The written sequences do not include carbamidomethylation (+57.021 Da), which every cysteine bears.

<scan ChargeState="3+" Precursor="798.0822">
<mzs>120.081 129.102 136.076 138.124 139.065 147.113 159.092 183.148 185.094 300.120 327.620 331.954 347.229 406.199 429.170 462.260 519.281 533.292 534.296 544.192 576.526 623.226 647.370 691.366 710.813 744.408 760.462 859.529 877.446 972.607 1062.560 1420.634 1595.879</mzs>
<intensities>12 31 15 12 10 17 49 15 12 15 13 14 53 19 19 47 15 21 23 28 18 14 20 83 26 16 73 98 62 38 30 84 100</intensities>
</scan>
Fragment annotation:
- 147.11: y1 +K
- 347.23: y3 +SL
- 462.26: y4 +N(+0.98)
- 533.29: y5 +A
- 691.37: y7 +GT
- 877.45: y8 +W
- 1420.63: y13
- 710.81: y13^2
- 534.30: b4
- 647.37: b5 +L
- 760.46: b6 +I
- 859.53: b7 +V
- 972.61: b8 +I
- 129.10: y1-18
- 185.09: internal-PS
- 300.12: internal-PSD
- 406.20: internal-YEL
- 519.28: internal-YELI
- 544.19: internal-PSDED
- 136.08: immonium Y
- 159.09: immonium W
Candidates: {"IKYELIVIPSDEDWGTAN(+0.98)SLK": "99%"}
Modifications: deamidation on N18
Chemical formula: C109H170N24O36
Calculated monoisotopic mass: 2391.2210 Da
Precursor mass error: +1.6 ppm
Backbone bonds with an ion: 11 of 20
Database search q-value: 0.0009
Neutral mass: 2391.225 Da
Residues whose order the peaks leave open: I1-E4, P9-D13, G15-T16, S19-L20

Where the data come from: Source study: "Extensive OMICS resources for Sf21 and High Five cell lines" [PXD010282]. The study covers Spodoptera frugiperda and Trichoplusia ni. Sample details: strain: High Five; material: cells; extract: tryptic peptides, high pH reversed-phase prefractionated; method: MaxQuant Andromeda peak list, HCD FTMS. enzyme=trypsin. Multiply charged fragments may be listed at their singly charged m/z, since the data were charge-deconvoluted.